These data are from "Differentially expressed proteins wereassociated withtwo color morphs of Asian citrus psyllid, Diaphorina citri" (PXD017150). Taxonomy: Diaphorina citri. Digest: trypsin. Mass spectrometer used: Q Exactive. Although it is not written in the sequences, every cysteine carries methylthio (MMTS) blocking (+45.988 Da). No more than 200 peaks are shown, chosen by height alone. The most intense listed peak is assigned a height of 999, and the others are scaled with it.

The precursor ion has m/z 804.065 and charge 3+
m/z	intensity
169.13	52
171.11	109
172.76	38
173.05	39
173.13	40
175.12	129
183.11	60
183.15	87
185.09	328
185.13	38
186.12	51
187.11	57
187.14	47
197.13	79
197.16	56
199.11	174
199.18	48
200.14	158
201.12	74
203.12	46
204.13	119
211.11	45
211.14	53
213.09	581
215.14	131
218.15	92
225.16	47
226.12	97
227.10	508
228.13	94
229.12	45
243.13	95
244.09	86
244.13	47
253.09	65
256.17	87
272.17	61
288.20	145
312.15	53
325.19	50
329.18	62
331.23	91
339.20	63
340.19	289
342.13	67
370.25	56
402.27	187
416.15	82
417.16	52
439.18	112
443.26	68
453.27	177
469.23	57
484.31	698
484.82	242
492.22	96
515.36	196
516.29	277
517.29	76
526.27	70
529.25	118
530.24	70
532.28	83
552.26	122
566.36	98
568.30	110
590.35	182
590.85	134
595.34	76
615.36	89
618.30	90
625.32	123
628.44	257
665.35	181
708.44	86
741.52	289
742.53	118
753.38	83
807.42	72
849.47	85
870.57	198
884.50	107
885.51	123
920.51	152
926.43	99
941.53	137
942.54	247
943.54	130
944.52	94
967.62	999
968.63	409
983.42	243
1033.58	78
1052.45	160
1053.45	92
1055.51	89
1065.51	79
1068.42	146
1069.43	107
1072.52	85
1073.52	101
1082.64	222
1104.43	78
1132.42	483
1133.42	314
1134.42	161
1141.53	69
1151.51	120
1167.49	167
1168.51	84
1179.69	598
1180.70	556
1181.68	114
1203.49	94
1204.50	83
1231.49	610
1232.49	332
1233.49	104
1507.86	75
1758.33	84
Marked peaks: 331.23 = y3; 402.27 = y4; 515.36 = y5; 628.44 = y6; 741.52 = y7; 870.57 = y8; 967.62 = y9; 484.31 = y9(2+); 1082.64 = y10; 1179.69 = y11; 590.35 = y11(2+); 171.11 = b2; 753.38 = b7; 983.42 = b9; 492.22 = b9(2+); 1132.42 = b10; 1231.49 = b11; 1068.42 = b10-CH4SO; 1167.49 = b11-CH4SO; 1104.43 = a10; 1203.49 = a11; 256.17 = internal-IAA; 312.15 = internal-VPD; 340.19 = internal-PEI; 439.18 = internal-PDPE; 453.27 = internal-PEII; 552.26 = internal-PDPEI; 566.36 = internal-PEIII; 665.35 = internal-PDPEII; 484.82 = y9(2+)+i; 590.85 = y11(2+)+i; 968.63 = y9+i; 1069.43 = b10-CH4SO+i; 1133.42 = b10+i; 1134.42 = b10+2i; 1180.70 = y11+i; 1204.50 = a11+i; 1232.49 = b11+i; 1233.49 = b11+2i
Top candidate: GLM[Oxidation]NLAHDDCVPDPEIIIAALK (0.95) or GLM[Oxidation]NLAHDDCVPDPEIIIALAK (0.05)
Modified residues: oxidation on M3
Elemental formula: C104H172N26O33S3
Intensity explained: 54%